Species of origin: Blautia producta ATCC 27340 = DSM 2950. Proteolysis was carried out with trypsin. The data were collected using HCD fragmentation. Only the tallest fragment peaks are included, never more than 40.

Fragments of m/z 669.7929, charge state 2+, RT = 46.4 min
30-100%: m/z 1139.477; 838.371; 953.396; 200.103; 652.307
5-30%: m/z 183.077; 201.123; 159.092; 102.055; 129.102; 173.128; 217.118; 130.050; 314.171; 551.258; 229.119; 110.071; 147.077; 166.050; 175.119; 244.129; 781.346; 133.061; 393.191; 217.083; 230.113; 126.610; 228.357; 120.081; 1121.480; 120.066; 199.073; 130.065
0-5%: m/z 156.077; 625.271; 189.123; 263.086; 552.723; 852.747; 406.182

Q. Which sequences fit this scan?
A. AQWDGETGTSMR - 99%

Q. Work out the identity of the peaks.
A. 102.055 imm E; 159.092 imm W; 175.119 y1; 183.077 b2-NH3; 200.103 b2; 393.191 y3; 551.258 y5; 625.271 y11-H2O++; 652.307 y6; 781.346 y7; 838.371 y8; 953.396 y9; 1139.477 y10